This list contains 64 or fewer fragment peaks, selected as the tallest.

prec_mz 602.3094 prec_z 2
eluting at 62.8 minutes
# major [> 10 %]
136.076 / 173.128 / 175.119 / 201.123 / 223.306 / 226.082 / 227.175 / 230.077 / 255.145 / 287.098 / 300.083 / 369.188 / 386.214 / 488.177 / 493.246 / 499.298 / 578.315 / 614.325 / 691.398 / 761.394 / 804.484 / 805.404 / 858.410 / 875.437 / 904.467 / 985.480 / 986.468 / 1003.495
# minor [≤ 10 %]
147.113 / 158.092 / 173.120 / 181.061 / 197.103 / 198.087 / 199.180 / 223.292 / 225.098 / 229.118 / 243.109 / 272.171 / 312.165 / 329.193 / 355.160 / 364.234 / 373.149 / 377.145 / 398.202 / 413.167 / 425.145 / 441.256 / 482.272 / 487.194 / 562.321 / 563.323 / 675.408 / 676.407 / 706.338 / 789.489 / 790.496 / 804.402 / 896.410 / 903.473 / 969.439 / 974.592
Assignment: SLQNFDIGGPR (near certain, 99%)
Chemical formula: C52H82N16O17 | Intensity explained: 56% | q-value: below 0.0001 | Source protein: fumarate hydratase (KK1_006899, A0A151U4H2) | Residues: 60-70
Matched peaks:
  173.128 a(2)
  499.298 y(5)
  386.214 y(4)
  614.325 y(6)
  761.394 y(7)
  1003.495 y(9)
  986.468 y(9)-NH3
  175.119 y(1)
  201.123 b(2)
  493.246 y(9)-H2O++
  369.188 y(4)-NH3
  985.480 y(9)-H2O
  255.145 y(2)-NH3
  243.109 int QN
  329.193 y(3)
  158.092 y(1)-NH3
  229.118 int DI
  312.165 y(3)-NH3
  482.272 y(5)-NH3
  272.171 y(2)
  377.145 int NFD

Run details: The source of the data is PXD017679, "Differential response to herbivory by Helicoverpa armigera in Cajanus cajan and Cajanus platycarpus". The sample originates from Cajanus cajan. Sample conditions: material: leaf. Proteolysis: trypsin. The measurements were made on Q Exactive HF.